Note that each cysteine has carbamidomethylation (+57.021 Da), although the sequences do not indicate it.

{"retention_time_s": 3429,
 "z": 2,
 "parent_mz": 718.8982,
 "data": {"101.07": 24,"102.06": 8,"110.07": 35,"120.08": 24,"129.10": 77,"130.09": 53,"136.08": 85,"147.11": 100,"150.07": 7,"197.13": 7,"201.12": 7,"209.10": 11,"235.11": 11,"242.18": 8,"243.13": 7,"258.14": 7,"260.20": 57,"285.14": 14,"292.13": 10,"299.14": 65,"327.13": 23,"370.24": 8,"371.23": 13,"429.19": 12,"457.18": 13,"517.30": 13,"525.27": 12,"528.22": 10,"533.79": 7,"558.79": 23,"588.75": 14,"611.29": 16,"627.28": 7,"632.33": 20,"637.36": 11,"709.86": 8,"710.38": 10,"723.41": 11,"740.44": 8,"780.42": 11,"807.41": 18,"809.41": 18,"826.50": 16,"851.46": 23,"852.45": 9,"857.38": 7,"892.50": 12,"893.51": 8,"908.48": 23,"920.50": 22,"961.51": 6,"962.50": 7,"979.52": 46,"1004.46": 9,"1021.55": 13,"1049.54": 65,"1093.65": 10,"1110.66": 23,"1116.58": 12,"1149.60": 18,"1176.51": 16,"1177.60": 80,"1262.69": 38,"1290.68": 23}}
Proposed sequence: YYAGRPVIEQIK
Probability: 99%
Mods: none
Chemical formula: C67H105N17O18
Calculated mass: 1435.7823 Da
Precursor mass error: -0.3 ppm
Share of listed intensity explained: 68%
Backbone bonds with an ion: 8 of 11
Explained peaks: y1 at 147.11, immonium Y at 136.08, b10 at 1177.60, y1-H2O at 129.10, b9 at 1049.54, a2 at 299.14, y2 at 260.20, y1-NH3 at 130.09, a11 at 1262.69, immonium Q at 101.07, b2 at 327.13, y10 at 1110.66, b11 at 1290.68, b8 at 920.50, b7 at 807.41, a10 at 1149.60, b5 at 611.29, y7 at 826.50, y3-NH3 at 371.23, y4 at 517.30, a9 at 1021.55, a8 at 892.50, b9++ at 525.27, internal-YA at 235.11, y11++ at 637.36, parent-NH3++ at 710.38, internal-YAG at 292.13, y3-H2O at 370.24, y2-H2O at 242.18, immonium E at 102.06, internal-IE at 243.13, internal-PV at 197.13

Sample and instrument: Digest: trypsin. Fragmentation by HCD; spectra measured on Q Exactive Plus.